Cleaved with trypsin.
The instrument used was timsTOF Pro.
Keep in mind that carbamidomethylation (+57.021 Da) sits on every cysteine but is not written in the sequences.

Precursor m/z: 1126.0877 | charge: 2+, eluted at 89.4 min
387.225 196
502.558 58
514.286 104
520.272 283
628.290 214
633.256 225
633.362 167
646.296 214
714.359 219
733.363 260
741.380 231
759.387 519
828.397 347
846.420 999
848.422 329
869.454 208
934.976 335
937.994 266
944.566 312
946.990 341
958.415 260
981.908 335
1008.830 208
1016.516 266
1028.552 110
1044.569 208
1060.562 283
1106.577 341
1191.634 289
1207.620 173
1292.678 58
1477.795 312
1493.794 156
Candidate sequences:
#1 GSTLSEALSLTFPTNVIQGSTK - 90%
Modified residues: none | Calculated mass: 2250.1743 Da | Precursor mass error: -6.0 ppm | Share of listed intensity explained: 52% | Bond coverage: 9 of 21 | Precursor neutral mass: 2250.161 Da | Order taken from the database: G1-L4, S5-A7, P13-V16, Q18-K22
Marked peaks: 520.272 is y5, 633.362 is y6, 1044.569 is y10, 1191.634 is y11, 1292.678 is y12, 946.990 is y18^2, 646.296 is b7, 759.387 is b8, 846.420 is b9, 1060.562 is b11, 1207.620 is b12, 937.994 is y18-H2O^2, 628.290 is b7-H2O, 741.380 is b8-H2O, 828.397 is b9-H2O